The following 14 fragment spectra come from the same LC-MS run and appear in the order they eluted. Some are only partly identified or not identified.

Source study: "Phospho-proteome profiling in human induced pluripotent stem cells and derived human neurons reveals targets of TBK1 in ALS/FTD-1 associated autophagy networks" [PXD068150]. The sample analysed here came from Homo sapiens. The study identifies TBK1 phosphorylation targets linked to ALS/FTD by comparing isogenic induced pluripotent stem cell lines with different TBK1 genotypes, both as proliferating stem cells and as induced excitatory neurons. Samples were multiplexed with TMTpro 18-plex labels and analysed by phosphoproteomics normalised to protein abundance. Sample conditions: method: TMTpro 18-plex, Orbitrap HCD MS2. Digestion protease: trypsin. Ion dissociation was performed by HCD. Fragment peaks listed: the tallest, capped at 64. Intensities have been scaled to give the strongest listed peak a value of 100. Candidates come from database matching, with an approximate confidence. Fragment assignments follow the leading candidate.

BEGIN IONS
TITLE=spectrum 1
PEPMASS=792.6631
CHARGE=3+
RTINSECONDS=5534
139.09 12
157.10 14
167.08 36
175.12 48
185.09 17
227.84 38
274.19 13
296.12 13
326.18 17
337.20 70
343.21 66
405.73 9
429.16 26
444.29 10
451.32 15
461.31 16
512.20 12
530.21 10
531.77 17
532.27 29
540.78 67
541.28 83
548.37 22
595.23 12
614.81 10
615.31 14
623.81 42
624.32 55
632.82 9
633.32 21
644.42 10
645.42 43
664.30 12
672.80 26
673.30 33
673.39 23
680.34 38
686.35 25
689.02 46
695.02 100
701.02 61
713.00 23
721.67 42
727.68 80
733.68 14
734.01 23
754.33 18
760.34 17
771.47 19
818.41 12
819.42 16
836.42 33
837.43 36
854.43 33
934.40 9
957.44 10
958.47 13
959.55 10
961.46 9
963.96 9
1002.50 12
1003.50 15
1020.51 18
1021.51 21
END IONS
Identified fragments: {"y1+": 175.12, "y3-NH3+": 326.18, "b3++": 337.20, "y3+": 343.21, "b4++": 405.73, "b1+": 461.31, "b8-H3PO4++": 540.78, "b8-H3PO4++ isotope": 541.28, "b10-H3PO4++": 672.80, "b10-H3PO4++ isotope": 673.30, "b3+": 673.39, "y8-H3PO4+": 836.42, "y8+": 934.40}
Candidate peptides:
1. (+304.21)-RPDHSGGS(+79.97)PS(+79.97)PPTS(+79.97)EPAR (confidence 0.40)
2. (+304.21)-RPDHSGGS(+79.97)PS(+79.97)PPT(+79.97)SEPAR (confidence 0.15)
3. (+304.21)-RPDHS(+79.97)GGSPS(+79.97)PPTS(+79.97)EPAR (confidence 0.10)
4. (+304.21)-RPDHS(+79.97)GGS(+79.97)PSPPTS(+79.97)EPAR (confidence 0.05)

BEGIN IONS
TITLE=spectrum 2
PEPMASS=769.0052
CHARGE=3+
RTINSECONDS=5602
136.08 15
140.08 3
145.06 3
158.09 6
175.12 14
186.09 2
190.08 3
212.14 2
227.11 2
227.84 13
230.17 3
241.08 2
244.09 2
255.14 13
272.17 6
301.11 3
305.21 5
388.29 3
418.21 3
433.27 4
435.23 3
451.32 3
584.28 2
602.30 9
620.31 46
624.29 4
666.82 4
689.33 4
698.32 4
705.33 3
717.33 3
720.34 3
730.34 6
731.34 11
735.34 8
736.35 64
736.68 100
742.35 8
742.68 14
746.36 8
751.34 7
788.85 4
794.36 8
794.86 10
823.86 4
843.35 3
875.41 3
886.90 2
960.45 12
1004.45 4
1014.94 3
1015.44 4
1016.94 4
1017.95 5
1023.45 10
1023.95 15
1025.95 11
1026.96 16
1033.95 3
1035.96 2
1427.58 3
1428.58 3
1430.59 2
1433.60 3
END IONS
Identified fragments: {"Y immonium": 136.08, "y1-NH3+": 158.09, "y1+": 175.12, "int AN": 186.09, "int QN(+0.98)": 244.09, "y2-NH3+": 255.14, "y2+": 272.17, "int N(+0.98)AN": 301.11, "intact tag": 305.21, "y3-NH3+": 418.21, "b1+": 433.27, "y3+": 435.23, "y5+": 620.31, "b8-H3PO4++": 624.29, "y6+": 735.34, "p-H3PO4+++": 736.35, "p-H3PO4+++ isotope": 736.68, "b4-H2O+": 746.36, "b11-H3PO4++": 794.36, "b11-H3PO4++ isotope": 794.86, "b11++": 843.35, "b5-H2O+": 875.41, "b13-H3PO4++": 886.90, "y8+": 960.45, "b6-H2O+": 1004.45}
Candidate peptides:
1. (+304.21)-QESDEES(+79.97)RPQN(+0.98)ANYPR (confidence 0.70)

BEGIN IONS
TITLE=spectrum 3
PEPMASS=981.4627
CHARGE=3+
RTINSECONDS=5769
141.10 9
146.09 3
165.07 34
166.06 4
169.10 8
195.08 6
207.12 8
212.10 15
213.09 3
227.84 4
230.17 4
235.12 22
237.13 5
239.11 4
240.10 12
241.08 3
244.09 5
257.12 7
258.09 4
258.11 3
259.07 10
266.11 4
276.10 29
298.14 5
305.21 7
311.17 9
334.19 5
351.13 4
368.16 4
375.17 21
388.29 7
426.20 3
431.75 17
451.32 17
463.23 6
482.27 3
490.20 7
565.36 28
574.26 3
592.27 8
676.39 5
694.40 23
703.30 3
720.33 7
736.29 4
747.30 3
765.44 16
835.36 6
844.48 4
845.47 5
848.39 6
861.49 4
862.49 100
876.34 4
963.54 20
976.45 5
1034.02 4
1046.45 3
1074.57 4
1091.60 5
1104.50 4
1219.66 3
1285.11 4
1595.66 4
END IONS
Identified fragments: {"int PA-CO": 141.10, "int PA": 169.10, "int PH-CO": 207.12, "b2-CH4SO+": 212.10, "int PH": 235.12, "int HV": 237.13, "int QE-H2O": 240.10, "int DQ": 244.09, "int QQ": 257.12, "b2-H2O+": 258.09, "int QE": 258.11, "b2-NH3+": 259.07, "b2+": 276.10, "int PAE": 298.14, "intact tag": 305.21, "b3-CH4SO+": 311.17, "int PHV": 334.19, "b3+": 375.17, "b4-CH4SO+": 426.20, "y5++": 431.75, "y1+": 451.32, "int EPHV": 463.23, "y6++": 482.27, "b4+": 490.20, "y2+": 565.36, "int PHVEE": 592.27, "y3-H2O+": 676.39, "y3+": 694.40, "int PHVEEQ": 720.33, "b6+": 747.30, "y4+": 765.44, "y5-H2O+": 844.48, "y5-NH3+": 845.47, "y5+": 862.49, "b7+": 876.34, "y6+": 963.54, "y15++": 1034.02, "b9-CH4SO+": 1046.45, "y7-NH3+": 1074.57, "y7+": 1091.60, "y8+": 1219.66, "b13+": 1595.66}
Candidate peptides:
1. M(+15.99)QVDQEEPHVEEQQQQTPAENK(+304.21) (confidence 0.99)

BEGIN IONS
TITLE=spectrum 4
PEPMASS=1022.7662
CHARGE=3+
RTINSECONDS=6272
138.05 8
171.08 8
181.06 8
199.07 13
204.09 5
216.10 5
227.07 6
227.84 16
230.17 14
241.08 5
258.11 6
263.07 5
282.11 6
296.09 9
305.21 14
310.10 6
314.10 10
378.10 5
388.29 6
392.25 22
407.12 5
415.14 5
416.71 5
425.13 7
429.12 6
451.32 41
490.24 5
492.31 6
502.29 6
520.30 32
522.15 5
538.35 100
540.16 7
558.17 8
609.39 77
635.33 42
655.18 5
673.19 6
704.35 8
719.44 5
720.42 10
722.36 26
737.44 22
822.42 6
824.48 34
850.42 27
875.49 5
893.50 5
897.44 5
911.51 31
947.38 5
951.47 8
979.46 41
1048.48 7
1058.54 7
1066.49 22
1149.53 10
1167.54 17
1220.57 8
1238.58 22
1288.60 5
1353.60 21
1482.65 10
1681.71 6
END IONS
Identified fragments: {"int SQ": 216.10, "int QE": 258.11, "int DM(+15.99)": 263.07, "intact tag": 305.21, "int DDM(+15.99)": 378.10, "b1+": 392.25, "y1+": 451.32, "a2+": 492.31, "b2-H2O+": 502.29, "b2+": 520.30, "y2+": 538.35, "y3+": 609.39, "b3+": 635.33, "b4-H3PO4+": 704.35, "y4-H2O+": 719.44, "y4-NH3+": 720.42, "y4+": 737.44, "y5+": 824.48, "y6-H2O+": 893.50, "y6+": 911.51, "b7-H3PO4+": 1048.48, "y7+": 1058.54, "b8-H3PO4+": 1149.53, "b9-H3PO4+": 1220.57, "y9+": 1288.60}
Candidate peptides:
1. (+304.21)-SQN(+0.98)S(+79.97)QESTADESEDDM(+15.99)SSQASK(+304.21) (confidence 0.90)

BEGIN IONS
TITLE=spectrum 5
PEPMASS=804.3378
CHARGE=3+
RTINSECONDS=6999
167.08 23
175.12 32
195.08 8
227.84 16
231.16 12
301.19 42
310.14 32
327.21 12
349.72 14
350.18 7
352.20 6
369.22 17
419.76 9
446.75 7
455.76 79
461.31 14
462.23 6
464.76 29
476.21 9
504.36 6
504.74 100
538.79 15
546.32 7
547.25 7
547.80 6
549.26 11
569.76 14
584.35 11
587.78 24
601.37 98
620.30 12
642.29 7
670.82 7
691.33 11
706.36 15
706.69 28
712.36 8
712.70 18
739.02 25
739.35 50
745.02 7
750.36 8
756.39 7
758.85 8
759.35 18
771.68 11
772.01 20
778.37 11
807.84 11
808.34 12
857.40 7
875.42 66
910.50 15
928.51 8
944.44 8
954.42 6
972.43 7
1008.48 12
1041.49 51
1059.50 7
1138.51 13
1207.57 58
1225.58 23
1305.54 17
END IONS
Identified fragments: {"y1+": 175.12, "b1++": 231.16, "b3-H3PO4++": 301.19, "int PPD": 310.14, "b4-H3PO4++": 349.72, "b3++": 350.18, "b6-H3PO4++": 455.76, "b1+": 461.31, "y4+": 462.23, "a2+": 504.36, "b6++": 504.74, "y5+": 549.26, "b8-H3PO4++": 587.78, "b3-H3PO4+": 601.37, "y6+": 620.30, "y7+": 691.33, "p-H3PO4+++": 771.68, "p-H3PO4+++ isotope": 772.01, "y8+": 778.37, "y16-H3PO4++": 807.84, "y16-H3PO4++ isotope": 808.34, "y9-H2O+": 857.40, "y9+": 875.42, "b6-H3PO4+": 910.50, "y10-H3PO4+": 944.44, "b6+": 1008.48, "y11-H3PO4+": 1041.49, "y13-H3PO4+": 1305.54}
Candidate peptides:
1. (+304.21)-RAS(+79.97)PPDPS(+79.97)PS(+79.97)PSAASASER (confidence 0.99)

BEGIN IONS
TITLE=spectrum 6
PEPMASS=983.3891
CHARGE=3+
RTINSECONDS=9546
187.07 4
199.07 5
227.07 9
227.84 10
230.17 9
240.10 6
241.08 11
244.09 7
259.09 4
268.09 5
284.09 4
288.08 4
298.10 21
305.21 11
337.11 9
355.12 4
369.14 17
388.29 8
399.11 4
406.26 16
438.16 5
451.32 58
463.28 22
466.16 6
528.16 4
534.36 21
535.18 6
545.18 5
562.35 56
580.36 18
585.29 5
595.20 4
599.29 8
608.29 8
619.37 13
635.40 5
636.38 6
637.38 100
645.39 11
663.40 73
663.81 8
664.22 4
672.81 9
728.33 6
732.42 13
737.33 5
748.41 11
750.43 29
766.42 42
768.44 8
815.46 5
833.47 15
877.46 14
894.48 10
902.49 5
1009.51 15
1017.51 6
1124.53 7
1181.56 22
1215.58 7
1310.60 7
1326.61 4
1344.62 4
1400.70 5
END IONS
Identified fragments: {"int EG": 187.07, "int EE-H2O": 241.08, "int DQ": 244.09, "int EE": 259.09, "int GDD": 288.08, "intact tag": 305.21, "b1+": 406.26, "y1+": 451.32, "b2+": 463.28, "a3+": 534.36, "b3+": 562.35, "y2+": 580.36, "y3-H2O+": 619.37, "a4+": 635.40, "y3+": 637.38, "b4-H2O+": 645.39, "b4+": 663.40, "b5-H2O+": 732.42, "y4-H2O+": 748.41, "b5+": 750.43, "y4+": 766.42, "b6-H3PO4+": 833.47, "y5-NH3+": 877.46, "y5+": 894.48, "y6+": 1009.51, "y7+": 1124.53, "y8+": 1181.56, "y9+": 1310.60}
Candidate peptides:
1. (+304.21)-TGVTST(+79.97)S(+79.97)DS(+79.97)EEEGDDQEGEK(+304.21) (confidence 0.90)

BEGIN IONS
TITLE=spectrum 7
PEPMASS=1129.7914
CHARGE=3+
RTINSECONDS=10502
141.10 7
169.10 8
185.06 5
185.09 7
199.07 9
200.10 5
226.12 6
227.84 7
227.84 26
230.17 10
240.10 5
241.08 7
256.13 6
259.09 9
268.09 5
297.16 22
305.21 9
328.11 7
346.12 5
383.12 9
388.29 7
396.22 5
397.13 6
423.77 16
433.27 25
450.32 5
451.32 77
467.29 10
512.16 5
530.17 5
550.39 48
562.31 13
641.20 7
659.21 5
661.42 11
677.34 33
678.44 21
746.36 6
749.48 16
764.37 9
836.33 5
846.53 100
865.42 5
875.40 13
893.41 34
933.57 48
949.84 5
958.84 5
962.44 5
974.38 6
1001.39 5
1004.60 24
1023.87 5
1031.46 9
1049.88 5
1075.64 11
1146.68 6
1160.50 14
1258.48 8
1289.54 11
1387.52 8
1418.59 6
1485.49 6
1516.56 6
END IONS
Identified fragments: {"int PA-CO": 141.10, "int PA": 169.10, "int SP": 185.09, "int AQ": 200.10, "int EE-H2O": 241.08, "int ASP": 256.13, "int EE": 259.09, "int PAQ": 297.16, "intact tag": 305.21, "int SEE-H2O": 328.11, "int SEE": 346.12, "int PAQV": 396.22, "y5++": 423.77, "b1+": 433.27, "y1+": 451.32, "y6++": 467.29, "y2+": 550.39, "b2+": 562.31, "y3-NH3+": 661.42, "b3+": 677.34, "y3+": 678.44, "b4-H2O+": 746.36, "y4+": 749.48, "b4+": 764.37, "y5+": 846.53, "a5+": 865.42, "b5-H2O+": 875.40, "b5+": 893.41, "y6+": 933.57, "b6-H3PO4+": 962.44, "y7+": 1004.60, "y8+": 1075.64, "y9+": 1146.68, "b8-H3PO4+": 1258.48, "b9-H3PO4+": 1387.52, "b9+": 1485.49, "b10-H3PO4+": 1516.56}
Candidate peptides:
1. (+304.21)-QEDSES(+79.97)S(+79.97)EEES(+79.97)DSEEAAASPAQVK(+304.21) (confidence 0.50)
2. (+304.21)-QEDSES(+79.97)S(+79.97)EEESDS(+79.97)EEAAASPAQVK(+304.21) (confidence 0.45)

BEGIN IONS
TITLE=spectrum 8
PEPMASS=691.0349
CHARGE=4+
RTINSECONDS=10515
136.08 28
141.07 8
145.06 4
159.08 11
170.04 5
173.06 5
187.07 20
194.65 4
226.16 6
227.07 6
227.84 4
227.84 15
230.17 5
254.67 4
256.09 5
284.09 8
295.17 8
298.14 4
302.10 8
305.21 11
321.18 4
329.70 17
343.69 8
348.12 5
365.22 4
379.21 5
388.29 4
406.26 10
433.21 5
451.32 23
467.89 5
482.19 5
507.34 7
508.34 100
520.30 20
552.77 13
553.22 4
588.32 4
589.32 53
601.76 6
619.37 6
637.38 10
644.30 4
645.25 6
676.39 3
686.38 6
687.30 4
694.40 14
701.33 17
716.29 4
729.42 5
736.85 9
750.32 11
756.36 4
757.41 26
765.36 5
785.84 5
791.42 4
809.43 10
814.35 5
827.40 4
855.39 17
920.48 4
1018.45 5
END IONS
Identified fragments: {"Y immonium": 136.08, "int DG-CO": 145.06, "int DA-CO": 159.08, "int DG": 173.06, "int DA": 187.07, "y1++": 226.16, "y2++": 254.67, "int GED-H2O": 284.09, "int GED": 302.10, "intact tag": 305.21, "b1+": 406.26, "y1+": 451.32, "y2+": 508.34, "b2+": 520.30, "b3-H3PO4+": 589.32, "y3-H2O+": 619.37, "y3+": 637.38, "y4-H2O+": 676.39, "b4-H3PO4+": 686.38, "b3+": 687.30, "y4+": 694.40, "b5-H3PO4+": 757.41, "y5-H2O+": 791.42, "y5+": 809.43, "a5+": 827.40, "b5+": 855.39, "b6-H3PO4+": 920.48, "b6+": 1018.45}
Candidate peptides:
1. (+304.21)-TNS(+79.97)PAYS(+79.97)DIS(+79.97)DAGEDGEGK(+304.21) (confidence 0.98)

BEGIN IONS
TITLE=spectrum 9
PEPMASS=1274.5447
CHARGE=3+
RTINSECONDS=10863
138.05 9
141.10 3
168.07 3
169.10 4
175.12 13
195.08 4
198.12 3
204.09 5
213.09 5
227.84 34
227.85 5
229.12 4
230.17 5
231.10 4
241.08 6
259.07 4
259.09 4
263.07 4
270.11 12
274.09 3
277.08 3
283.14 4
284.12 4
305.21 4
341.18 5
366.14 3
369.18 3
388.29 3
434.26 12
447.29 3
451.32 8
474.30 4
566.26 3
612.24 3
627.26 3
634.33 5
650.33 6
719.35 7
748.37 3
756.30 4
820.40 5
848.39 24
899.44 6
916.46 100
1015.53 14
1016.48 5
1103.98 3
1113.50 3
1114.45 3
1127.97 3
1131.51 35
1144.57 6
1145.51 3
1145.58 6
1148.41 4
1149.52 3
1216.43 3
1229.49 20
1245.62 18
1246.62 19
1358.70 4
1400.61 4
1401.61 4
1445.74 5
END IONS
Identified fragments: {"int PA-CO": 141.10, "int PA": 169.10, "y1+": 175.12, "int DP": 213.09, "int VE": 229.12, "int TE": 231.10, "int EE-H2O": 241.08, "int EM(+15.99)-H2O": 259.07, "int EE": 259.09, "int M(+15.99)D": 263.07, "int DPG": 270.11, "int EM(+15.99)": 277.08, "int PAN": 283.14, "int PAD": 284.12, "intact tag": 305.21, "int PGDV": 369.18, "b1+": 434.26, "y4+": 474.30, "int PGDVEE": 627.26, "y5+": 634.33, "b3+": 650.33, "b4-H3PO4+": 719.35, "y6+": 748.37, "b5-H3PO4+": 848.39, "y8-NH3+": 899.44, "y8+": 916.46, "y9+": 1015.53, "b7-H3PO4+": 1016.48, "b7+": 1114.45, "b8-H3PO4+": 1131.51, "y10+": 1144.57, "y10+ isotope": 1145.58, "b8+": 1229.49, "y11+": 1245.62, "y11+ isotope": 1246.62, "y12+": 1358.70, "b11-H3PO4+": 1400.61, "b11-H3PO4+ isotope": 1401.61, "y13+": 1445.74}
Candidate peptides:
1. (+304.21)-ESES(+79.97)EPADPGDVEEEEM(+15.99)DSITEVPANC(+57.02)SVLR at M+1 (confidence 0.98)

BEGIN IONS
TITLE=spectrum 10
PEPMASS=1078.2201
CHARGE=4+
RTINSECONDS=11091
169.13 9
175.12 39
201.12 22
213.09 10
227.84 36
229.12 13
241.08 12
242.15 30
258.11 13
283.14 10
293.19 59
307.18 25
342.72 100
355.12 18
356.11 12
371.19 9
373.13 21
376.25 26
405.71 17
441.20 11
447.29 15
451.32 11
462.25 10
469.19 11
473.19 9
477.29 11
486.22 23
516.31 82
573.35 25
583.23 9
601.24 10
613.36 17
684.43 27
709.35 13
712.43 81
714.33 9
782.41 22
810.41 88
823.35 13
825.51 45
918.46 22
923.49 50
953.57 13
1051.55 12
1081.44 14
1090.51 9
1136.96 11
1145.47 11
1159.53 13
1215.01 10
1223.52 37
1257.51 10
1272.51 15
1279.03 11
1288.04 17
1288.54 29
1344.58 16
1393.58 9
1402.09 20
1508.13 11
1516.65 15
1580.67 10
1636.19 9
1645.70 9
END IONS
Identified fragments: {"y1+": 175.12, "int DI-CO": 201.12, "int DI": 229.12, "int LQ": 242.15, "int QE": 258.11, "int QED-H2O": 355.12, "int LQE": 371.19, "int QED": 373.13, "b1+": 376.25, "b2+": 447.29, "int EDID": 473.19, "int LQED": 486.22, "b3-H3PO4+": 516.31, "y4+": 573.35, "b4-H3PO4+": 613.36, "b5-H3PO4+": 712.43, "a5+": 782.41, "b5+": 810.41, "y15-H3PO4++": 823.35, "b6-H3PO4+": 825.51, "y7+": 918.46, "b6+": 923.49, "b7-H3PO4+": 953.57, "b7+": 1051.55, "y20-H3PO4++": 1081.44, "y9+": 1090.51, "y21-H3PO4++": 1145.47, "y10-H3PO4+": 1159.53, "y23-H3PO4++": 1223.52, "y10+": 1257.51, "y23++": 1272.51, "y24-H3PO4++": 1288.04, "y24-H3PO4++ isotope": 1288.54, "y25-H3PO4++": 1344.58, "y26-H3PO4++": 1402.09, "y29-H3PO4++": 1580.67, "y15-H3PO4+": 1645.70}
Candidate peptides:
1. (+304.21)-AAS(+79.97)PVLQEDIDIEGVQSEGQDNGAEDS(+79.97)GDTEDELRR at M+1 (confidence 0.98)

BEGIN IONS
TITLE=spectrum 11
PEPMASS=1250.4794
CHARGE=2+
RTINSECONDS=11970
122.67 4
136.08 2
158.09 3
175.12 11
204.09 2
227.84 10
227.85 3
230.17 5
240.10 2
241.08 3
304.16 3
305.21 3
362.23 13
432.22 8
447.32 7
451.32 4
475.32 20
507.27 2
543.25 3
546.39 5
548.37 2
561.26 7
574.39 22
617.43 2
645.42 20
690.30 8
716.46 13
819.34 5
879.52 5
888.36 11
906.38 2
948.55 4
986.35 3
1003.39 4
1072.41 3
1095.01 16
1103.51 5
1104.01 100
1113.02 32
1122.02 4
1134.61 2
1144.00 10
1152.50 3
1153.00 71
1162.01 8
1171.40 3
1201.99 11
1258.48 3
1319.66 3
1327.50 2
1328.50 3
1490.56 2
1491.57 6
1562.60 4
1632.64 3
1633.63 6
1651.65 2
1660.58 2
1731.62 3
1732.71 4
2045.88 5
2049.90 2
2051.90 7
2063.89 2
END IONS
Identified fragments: {"Y immonium": 136.08, "y1-NH3+": 158.09, "y1+": 175.12, "y2+": 304.16, "intact tag": 305.21, "b1+": 362.23, "y3+": 432.22, "a2+": 447.32, "b2+": 475.32, "y4-H2O+": 543.25, "a3+": 546.39, "y4+": 561.26, "b3+": 574.39, "a4+": 617.43, "b4+": 645.42, "y5+": 690.30, "b5+": 716.46, "y6+": 819.34, "b6+": 879.52, "y7-H3PO4+": 888.36, "b7-H3PO4+": 948.55, "y7+": 986.35, "y8-H3PO4+": 1003.39, "b9-H3PO4+": 1134.61}
Candidate peptides:
1. (+304.21)-GLVAAYS(+79.97)GES(+79.97)DS(+79.97)EEEQER (confidence 0.98)

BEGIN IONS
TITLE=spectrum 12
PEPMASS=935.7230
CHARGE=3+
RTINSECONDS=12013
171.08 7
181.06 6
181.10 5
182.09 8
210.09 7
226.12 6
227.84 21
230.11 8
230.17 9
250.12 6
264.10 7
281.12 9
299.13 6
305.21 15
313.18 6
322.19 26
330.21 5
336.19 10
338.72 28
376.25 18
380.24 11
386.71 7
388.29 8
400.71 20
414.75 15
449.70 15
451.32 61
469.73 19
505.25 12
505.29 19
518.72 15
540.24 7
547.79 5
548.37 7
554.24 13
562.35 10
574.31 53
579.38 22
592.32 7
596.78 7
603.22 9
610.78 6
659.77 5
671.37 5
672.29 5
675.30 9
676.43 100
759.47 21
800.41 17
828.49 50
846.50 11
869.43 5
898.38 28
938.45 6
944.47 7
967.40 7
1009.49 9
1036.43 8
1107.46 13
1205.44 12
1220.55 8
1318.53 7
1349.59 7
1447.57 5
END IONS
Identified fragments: {"int PQ": 226.12, "int TQ": 230.11, "intact tag": 305.21, "y3-NH3++": 330.21, "y3++": 338.72, "b1+": 376.25, "y4-H3PO4++": 380.24, "y1+": 451.32, "b2+": 505.29, "y2-NH3+": 562.35, "b3-H3PO4+": 574.31, "y2+": 579.38, "b4-H3PO4+": 671.37, "b3+": 672.29, "y3+": 676.43, "y4-H3PO4+": 759.47, "b5-H3PO4+": 800.41, "y5-H3PO4+": 846.50, "b5+": 898.38, "y5+": 944.47, "b6-H3PO4+": 967.40, "b8-H3PO4+": 1205.44, "b9-H3PO4+": 1318.53, "b10-H3PO4+": 1447.57}
Candidate peptides:
1. (+304.21)-AES(+79.97)PES(+79.97)S(+79.97)AIESTQST(+79.97)PQK(+304.21) (confidence 0.98)

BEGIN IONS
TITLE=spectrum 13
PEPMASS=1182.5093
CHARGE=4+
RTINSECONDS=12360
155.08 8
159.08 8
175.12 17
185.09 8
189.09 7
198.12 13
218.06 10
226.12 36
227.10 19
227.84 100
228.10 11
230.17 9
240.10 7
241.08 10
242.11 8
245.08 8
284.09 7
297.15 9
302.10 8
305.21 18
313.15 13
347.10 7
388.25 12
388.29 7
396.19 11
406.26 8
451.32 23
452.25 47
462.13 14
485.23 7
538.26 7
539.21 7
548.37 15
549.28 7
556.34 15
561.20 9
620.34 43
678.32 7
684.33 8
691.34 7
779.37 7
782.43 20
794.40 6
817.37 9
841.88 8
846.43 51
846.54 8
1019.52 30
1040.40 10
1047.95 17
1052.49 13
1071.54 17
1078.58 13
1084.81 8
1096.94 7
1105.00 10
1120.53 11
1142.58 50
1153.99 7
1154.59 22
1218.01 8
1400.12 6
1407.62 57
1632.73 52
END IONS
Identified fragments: {"y1+": 175.12, "int GED-H2O": 284.09, "int GED": 302.10, "intact tag": 305.21, "int C(+57.02)GE": 347.10, "a1+": 406.26, "int C(+57.02)GED": 462.13, "b2+": 549.28, "b3+": 678.32, "y6+": 794.40, "b8++": 841.88, "b11++": 1040.40, "b12-H3PO4++": 1047.95, "y8+": 1052.49, "b12++": 1096.94, "b14++": 1218.01, "y11+": 1407.62, "y13+": 1632.73}
Candidate peptides:
1. (+304.21)-EDEEM(+15.99)K(+304.21)T(+79.97)DS(+79.97)DDLLEVC(+57.02)GEDVPQPEEEEFETIER at M+1 (confidence 0.90)

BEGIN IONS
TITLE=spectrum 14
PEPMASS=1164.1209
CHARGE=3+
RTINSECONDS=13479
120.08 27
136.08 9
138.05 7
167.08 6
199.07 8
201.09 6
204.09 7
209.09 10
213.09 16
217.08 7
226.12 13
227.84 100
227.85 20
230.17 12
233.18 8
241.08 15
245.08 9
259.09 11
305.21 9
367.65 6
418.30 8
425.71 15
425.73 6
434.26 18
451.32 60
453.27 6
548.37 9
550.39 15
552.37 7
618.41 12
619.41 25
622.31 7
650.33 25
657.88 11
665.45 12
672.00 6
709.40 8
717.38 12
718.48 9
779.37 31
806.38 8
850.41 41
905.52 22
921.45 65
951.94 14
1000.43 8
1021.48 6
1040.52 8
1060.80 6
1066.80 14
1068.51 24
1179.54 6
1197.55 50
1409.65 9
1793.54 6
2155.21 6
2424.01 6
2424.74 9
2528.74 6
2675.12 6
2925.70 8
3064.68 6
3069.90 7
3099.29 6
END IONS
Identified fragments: {"F immonium": 120.08, "Y immonium": 136.08, "int TD-H2O": 199.07, "int EA": 201.09, "int PD": 213.09, "int TD": 217.08, "int DE": 245.08, "intact tag": 305.21, "b1+": 434.26, "y1+": 451.32, "y2+": 550.39, "y3-H3PO4+": 619.41, "b3+": 650.33, "y3+": 717.38, "y4-H3PO4+": 718.48, "b4+": 779.37, "b5+": 850.41, "b6+": 921.45, "a7+": 1040.52, "b7+": 1068.51, "b8-H2O+": 1179.54, "b8+": 1197.55, "b10+": 1409.65}
Candidate peptides:
1. (+304.21)-ETDEAAFEPDYNES(+79.97)DS(+79.97)ES(+79.97)NVS(+79.97)VK(+304.21) (confidence 0.65)
2. (+304.21)-ETDEAAFEPDY(+79.97)NESDS(+79.97)ES(+79.97)NVS(+79.97)VK(+304.21) (confidence 0.15)
3. (+304.21)-ETDEAAFEPDY(+79.97)NES(+79.97)DSES(+79.97)NVS(+79.97)VK(+304.21) (confidence 0.10)
4. (+304.21)-ETDEAAFEPDY(+79.97)NES(+79.97)DS(+79.97)ESNVS(+79.97)VK(+304.21) (confidence 0.05)